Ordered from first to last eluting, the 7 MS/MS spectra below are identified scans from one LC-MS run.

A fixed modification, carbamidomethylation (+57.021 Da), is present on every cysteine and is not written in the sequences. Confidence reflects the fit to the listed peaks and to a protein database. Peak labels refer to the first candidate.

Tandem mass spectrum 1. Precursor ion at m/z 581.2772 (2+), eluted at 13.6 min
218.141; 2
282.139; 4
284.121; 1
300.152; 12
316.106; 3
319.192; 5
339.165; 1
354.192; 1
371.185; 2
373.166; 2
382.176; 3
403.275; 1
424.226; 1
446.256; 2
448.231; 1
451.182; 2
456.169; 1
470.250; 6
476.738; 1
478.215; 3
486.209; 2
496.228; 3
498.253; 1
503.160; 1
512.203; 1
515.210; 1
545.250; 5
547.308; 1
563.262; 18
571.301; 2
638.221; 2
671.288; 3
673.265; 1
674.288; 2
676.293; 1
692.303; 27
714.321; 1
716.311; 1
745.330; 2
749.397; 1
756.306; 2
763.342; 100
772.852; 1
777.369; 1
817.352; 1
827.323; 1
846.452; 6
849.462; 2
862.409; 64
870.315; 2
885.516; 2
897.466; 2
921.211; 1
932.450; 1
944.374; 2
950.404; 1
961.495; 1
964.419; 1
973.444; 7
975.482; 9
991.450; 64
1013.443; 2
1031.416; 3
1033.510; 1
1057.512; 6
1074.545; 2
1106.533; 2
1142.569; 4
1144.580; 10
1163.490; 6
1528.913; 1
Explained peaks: y5^2+ (282.139) | b3 (300.152) | y3 (319.192) | y7-H2O^2+ (373.166) | y7^2+ (382.176) | y4 (448.231) | b5 (470.250) | y9^2+ (496.228) | y5-H2O (545.250) | y5 (563.262) | y6-H2O (674.288) | y6 (692.303) | b7 (714.321) | y7-H2O (745.330) | y7 (763.342) | y8 (862.409) | y9-H2O (973.444) | y9 (991.450)
Leading candidate: GIEVAEDETAK
Estimated probability: 99%
Alternative assignments: -

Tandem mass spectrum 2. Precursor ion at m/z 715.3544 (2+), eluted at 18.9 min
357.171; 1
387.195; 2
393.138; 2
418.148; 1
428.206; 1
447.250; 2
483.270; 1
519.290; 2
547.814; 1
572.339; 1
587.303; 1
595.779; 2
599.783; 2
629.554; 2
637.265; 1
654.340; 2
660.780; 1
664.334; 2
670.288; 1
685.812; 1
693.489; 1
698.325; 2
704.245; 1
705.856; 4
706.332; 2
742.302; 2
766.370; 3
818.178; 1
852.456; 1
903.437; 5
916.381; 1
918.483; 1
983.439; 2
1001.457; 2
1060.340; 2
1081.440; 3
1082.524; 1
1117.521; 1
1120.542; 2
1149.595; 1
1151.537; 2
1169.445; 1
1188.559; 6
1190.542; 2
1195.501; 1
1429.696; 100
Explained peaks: b4 (428.206) | y4 (447.250) | b6 (664.334) | y7 (766.370) | y8 (903.437) | b9 (983.439) | b10 (1082.524) | y10 (1117.521) | y11 (1188.559) | precursor (1429.696)
Leading candidate: LQADVHGFDVNSK
Estimated probability: 90%
Alternative assignments: -

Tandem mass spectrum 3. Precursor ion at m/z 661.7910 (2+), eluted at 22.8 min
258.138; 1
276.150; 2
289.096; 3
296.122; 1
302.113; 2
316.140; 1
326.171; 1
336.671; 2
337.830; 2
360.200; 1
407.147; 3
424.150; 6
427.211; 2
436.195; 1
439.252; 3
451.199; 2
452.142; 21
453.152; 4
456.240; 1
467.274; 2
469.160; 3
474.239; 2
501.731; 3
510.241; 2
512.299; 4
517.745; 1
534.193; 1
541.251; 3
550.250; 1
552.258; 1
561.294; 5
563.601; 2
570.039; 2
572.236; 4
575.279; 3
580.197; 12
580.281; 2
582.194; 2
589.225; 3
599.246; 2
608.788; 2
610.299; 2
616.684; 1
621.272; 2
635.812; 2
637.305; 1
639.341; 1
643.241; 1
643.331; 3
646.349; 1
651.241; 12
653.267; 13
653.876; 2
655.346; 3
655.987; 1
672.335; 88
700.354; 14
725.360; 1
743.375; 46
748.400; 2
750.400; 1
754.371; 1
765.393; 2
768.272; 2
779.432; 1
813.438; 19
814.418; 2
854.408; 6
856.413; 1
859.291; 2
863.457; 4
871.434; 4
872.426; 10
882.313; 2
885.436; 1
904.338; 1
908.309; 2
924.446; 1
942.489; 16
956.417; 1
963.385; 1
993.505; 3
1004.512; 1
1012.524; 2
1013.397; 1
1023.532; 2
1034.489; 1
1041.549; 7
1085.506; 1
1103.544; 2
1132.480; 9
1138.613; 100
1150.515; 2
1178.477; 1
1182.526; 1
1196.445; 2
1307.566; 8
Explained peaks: y8^2+ (336.671) | y4 (360.200) | a3 (424.150) | y10-H2O^2+ (427.211) | b3 (452.142) | y6 (474.239) | y11^2+ (517.745) | y7 (575.279) | b4 (580.197) | b5 (651.241) | precursor-NH3^2+ (653.267) | y8 (672.335) | y9-H2O (725.360) | y9 (743.375) | y10-NH3 (854.408) | y10 (871.434) | b9 (963.385) | y11 (1034.489) | y12-NH3 (1132.480)
Leading candidate: (ac)-MDYQAPTGGAGGR
Estimated probability: 99%
Alternative assignments: -

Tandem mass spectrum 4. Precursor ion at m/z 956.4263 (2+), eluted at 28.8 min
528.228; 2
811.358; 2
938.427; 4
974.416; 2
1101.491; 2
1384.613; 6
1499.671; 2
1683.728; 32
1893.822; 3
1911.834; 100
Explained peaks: b5 (528.228) | b7 (811.358) | y8 (938.427) | b8 (974.416) | y9 (1101.491) | y11 (1384.613) | y14 (1683.728) | precursor (1911.834)
Leading candidate: LDPSDPWYTQNGEAYR
Estimated probability: 90%
Alternative assignments: -

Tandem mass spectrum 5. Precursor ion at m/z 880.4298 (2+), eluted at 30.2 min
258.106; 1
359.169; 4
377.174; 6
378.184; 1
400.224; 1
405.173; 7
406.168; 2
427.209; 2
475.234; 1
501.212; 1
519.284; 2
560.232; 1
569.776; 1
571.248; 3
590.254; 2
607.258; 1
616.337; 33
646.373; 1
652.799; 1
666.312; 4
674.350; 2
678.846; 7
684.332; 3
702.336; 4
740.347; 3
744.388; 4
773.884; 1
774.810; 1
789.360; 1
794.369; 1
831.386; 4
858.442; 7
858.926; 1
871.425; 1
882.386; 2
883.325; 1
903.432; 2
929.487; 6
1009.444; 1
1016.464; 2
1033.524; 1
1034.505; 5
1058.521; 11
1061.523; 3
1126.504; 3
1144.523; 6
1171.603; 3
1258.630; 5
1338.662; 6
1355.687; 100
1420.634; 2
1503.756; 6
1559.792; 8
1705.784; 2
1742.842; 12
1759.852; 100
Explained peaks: b3 (258.106) | b4 (405.173) | y4 (519.284) | b6-H2O (571.248) | y5 (616.337) | a7 (674.350) | b7-H2O (684.332) | b7 (702.336) | y6 (744.388) | b8 (831.386) | y7 (858.442) | precursor-H2O^2+ (871.425) | y8 (929.487) | b10 (1016.464) | y9 (1058.521) | b11-H2O (1126.504) | b11 (1144.523) | y10 (1171.603) | y11 (1258.630) | y12-NH3 (1338.662) | y12 (1355.687) | y14 (1559.792) | precursor (1759.852)
Leading candidate: EAGFPSIEANQPPQFK
Estimated probability: 99%
Alternative assignments: -

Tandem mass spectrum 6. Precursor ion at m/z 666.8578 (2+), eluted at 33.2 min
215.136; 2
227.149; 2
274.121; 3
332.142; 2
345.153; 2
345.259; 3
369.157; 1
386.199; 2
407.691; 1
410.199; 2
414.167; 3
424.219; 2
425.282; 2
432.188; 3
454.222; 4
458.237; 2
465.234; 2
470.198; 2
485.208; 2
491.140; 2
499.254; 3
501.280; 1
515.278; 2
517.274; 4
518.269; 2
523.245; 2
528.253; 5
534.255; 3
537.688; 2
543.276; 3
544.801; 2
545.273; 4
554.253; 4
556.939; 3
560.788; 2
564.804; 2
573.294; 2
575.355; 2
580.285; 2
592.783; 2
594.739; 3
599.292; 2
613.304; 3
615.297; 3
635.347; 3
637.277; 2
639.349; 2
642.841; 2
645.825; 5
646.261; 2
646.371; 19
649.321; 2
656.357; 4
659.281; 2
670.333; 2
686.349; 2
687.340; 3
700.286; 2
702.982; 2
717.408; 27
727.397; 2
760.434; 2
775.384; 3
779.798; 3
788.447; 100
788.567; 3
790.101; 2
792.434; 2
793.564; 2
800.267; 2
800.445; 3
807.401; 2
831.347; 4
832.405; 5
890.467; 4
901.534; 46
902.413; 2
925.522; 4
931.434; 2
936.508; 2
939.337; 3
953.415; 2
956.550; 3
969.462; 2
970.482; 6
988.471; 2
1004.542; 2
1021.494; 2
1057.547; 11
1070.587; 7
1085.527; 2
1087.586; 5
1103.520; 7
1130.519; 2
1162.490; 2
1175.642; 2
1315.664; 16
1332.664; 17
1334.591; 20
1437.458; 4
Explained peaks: int. ASW (345.153) | b4 (432.188) | int. ASWI (458.237) | a5 (517.274) | b5 (545.273) | y6 (646.371) | b7 (687.340) | y7 (717.408) | y8 (788.447) | y9 (901.534) | b10-H2O (970.482) | b10 (988.471) | y10-NH3 (1070.587)
Leading candidate: SASWIAAAETVVK
Estimated probability: 90%
Alternative assignments: -

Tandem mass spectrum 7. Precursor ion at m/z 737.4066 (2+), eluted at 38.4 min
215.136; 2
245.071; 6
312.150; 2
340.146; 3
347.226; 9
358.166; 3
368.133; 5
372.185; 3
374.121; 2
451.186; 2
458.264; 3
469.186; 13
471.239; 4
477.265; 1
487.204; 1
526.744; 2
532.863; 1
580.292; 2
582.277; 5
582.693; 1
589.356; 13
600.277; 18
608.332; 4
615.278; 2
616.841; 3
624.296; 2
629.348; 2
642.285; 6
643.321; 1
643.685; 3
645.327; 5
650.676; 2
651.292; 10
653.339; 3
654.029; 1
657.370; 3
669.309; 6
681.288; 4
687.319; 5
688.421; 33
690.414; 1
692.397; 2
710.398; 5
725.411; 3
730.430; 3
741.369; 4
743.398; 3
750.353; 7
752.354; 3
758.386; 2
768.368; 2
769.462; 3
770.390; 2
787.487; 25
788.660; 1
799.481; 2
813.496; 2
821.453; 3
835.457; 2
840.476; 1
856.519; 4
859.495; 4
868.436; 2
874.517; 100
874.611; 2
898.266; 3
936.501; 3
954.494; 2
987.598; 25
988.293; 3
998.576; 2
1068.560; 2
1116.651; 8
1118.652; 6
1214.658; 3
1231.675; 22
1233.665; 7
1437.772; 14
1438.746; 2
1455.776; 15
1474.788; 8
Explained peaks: a2 (215.136) | b3-H2O (340.146) | y3 (347.226) | b3 (358.166) | y4-H2O (458.264) | b4-H2O (469.186) | b4 (487.204) | b5-H2O (582.277) | y5 (589.356) | b5 (600.277) | b6-H2O (669.309) | b6 (687.319) | y6 (688.421) | b7-H2O (768.368) | y7 (787.487) | y8-H2O (856.519) | y8 (874.517) | y9 (987.598) | y10 (1116.651) | y11-NH3 (1214.658) | y11 (1231.675)
Leading candidate: EIDELSVVLETVK
Estimated probability: 99%
Alternative assignments: -

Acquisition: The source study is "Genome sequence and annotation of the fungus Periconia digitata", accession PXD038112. The sample was taken from Periconia digitata. The digesting enzyme was trypsin. What were the spectra measured on? timsTOF Pro.